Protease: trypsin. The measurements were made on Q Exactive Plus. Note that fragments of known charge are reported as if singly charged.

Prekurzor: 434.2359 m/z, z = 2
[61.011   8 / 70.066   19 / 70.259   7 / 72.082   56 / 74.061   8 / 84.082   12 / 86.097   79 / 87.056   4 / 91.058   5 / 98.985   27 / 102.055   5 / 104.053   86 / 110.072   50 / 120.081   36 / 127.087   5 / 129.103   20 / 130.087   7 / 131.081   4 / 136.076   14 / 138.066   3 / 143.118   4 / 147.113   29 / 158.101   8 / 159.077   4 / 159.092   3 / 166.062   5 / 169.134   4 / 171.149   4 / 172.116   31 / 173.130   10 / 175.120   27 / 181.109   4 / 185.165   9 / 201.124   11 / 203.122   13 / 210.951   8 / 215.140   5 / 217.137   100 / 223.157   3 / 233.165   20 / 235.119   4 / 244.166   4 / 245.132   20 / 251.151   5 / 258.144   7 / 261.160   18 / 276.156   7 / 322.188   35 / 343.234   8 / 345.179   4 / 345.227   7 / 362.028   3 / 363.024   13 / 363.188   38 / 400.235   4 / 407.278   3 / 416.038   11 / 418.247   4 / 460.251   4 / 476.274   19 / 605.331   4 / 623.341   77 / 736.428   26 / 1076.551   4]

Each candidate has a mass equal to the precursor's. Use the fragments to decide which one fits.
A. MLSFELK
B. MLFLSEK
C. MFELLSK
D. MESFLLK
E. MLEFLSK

Which one? B, MLFLSEK. The matched b and y ions number 4 for A, 7 for B, 2 for C, 2 for D and 4 for E.

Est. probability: 99%
Matched peaks: 84.082 = immonium K-NH3 | 86.097 = immonium L/I | 102.055 = immonium E | 104.053 = immonium M | 120.081 = immonium F | 129.103 = y1-H2O | 130.087 = y1-NH3 | 147.113 = y1 | 173.130 = int. LS-CO | 201.124 = int. LS | 217.137 = a2 | 233.165 = int. LF-CO | 245.132 = b2 | 258.144 = y2-H2O | 261.160 = int. LF | 276.156 = y2 | 345.179 = y3-H2O | 363.188 = y3 | 476.274 = y4 | 605.331 = y5-H2O | 623.341 = y5 | 736.428 = y6